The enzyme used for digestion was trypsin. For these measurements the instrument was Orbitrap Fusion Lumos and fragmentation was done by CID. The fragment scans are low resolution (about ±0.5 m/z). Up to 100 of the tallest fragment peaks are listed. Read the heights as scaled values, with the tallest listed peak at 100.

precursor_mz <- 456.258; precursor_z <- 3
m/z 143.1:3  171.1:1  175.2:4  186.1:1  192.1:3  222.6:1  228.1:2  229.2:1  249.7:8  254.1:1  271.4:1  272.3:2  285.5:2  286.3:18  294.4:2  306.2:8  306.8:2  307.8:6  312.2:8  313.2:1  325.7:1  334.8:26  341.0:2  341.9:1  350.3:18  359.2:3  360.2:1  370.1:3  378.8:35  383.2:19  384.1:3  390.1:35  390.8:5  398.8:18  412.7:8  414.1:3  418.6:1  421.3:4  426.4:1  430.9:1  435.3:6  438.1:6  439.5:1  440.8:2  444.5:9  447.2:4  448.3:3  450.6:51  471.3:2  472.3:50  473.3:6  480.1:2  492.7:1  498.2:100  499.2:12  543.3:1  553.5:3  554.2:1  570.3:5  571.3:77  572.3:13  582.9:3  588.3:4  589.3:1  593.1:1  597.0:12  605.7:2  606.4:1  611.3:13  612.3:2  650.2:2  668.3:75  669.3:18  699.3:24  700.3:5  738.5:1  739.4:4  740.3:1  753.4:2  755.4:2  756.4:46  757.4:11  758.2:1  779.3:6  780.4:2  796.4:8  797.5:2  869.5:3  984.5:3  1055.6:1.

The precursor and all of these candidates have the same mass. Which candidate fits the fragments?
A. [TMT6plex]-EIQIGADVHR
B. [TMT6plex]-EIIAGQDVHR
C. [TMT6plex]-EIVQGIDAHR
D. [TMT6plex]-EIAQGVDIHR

[TMT6plex]-EIVQGIDAHR, labeled C. Matched ions (b and y): 8 for A, 7 for B, 22 for C and 9 for D.

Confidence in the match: very high
Fragment annotation: 175.2 y1 | 192.1 y3 2+ | 249.7 y4 2+ | 286.3 b3 2+ | 306.2 y5 2+ | 312.2 y2 | 334.8 y6 2+ | 350.3 b4 2+ | 359.2 b1 | 378.8 b5 2+ | 383.2 y3 | 384.1 y3 13C | 398.8 y7 2+ | 435.3 b6 2+ | 450.6 precursor-H2O 3+ | 472.3 b2 | 473.3 b2 13C | 498.2 y4 | 499.2 y4 13C | 571.3 b3 | 572.3 b3 13C | 597.0 b9 2+ | 611.3 y5 | 612.3 y5 13C | 668.3 y6 | 669.3 y6 13C | 699.3 b4 | 700.3 b4 13C | 739.4 b5-NH3 | 740.3 b5-NH3 13C | 756.4 b5 | 757.4 b5 13C | 779.3 y7-NH3 | 780.4 y7-NH3 13C | 796.4 y7 | 797.5 y7 13C | 869.5 b6 | 984.5 b7